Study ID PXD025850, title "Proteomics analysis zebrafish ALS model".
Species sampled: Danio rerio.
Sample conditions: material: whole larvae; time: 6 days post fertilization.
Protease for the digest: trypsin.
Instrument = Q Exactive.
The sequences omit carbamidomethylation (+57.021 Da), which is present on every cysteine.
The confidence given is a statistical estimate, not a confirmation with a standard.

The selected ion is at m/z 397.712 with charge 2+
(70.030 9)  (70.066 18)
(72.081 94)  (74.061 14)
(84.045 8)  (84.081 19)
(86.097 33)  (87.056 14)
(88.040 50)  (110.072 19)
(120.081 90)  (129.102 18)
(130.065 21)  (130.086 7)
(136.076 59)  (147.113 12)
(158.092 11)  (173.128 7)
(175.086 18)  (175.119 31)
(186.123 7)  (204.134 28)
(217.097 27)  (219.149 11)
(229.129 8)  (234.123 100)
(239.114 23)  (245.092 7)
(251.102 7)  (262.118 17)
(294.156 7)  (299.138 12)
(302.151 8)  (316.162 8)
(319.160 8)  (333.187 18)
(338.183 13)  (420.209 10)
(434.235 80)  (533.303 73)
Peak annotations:
- y1, 175.119
- y3, 333.187
- y4, 434.235
- y5, 533.303
- b2, 262.118
- y1-NH3, 158.092
- y2-NH3, 229.129
- y3-NH3, 316.162
- b2-NH3, 245.092
- a1, 87.056
- a2, 234.123
- imm V, 72.081
- imm T, 74.061
- imm F, 120.081
Proposed peptide: NFVTSAR
How sure: almost certain
Elemental formula: C34H55N11O11
Monoisotopic mass: 793.4083 Da
Bond coverage: 4 of 6
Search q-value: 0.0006
Protein: Apolipoprotein Bb, tandem duplicate 1 isoform X1 (apobb.1, A0A8M2B7H0)
Location: 2139-2145
Observed mass: 793.409 Da